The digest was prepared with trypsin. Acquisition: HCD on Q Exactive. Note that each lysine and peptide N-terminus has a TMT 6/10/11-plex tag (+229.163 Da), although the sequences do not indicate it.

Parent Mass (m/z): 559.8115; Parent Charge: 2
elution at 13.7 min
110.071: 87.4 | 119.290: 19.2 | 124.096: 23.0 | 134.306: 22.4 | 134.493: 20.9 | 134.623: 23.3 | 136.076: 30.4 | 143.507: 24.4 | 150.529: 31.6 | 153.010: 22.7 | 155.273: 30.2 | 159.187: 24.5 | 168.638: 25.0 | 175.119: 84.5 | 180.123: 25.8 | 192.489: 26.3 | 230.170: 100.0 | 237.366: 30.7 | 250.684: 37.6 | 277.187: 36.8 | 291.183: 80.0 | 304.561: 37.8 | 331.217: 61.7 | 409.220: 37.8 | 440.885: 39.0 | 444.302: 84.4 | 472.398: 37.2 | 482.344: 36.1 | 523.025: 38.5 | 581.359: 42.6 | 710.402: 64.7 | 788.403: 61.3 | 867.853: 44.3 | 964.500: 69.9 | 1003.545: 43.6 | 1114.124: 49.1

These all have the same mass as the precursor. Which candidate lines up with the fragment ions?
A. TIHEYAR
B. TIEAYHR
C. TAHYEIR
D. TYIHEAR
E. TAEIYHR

Which one? A, TIHEYAR.

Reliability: 0.90
Annotated peaks: 230.170: tag ion; 110.071: H immonium; 175.119: y1; 444.302: b2; 710.402: b4; 331.217: b1; 788.403: y6; 581.359: b3; 409.220: y3; 136.076: Y immonium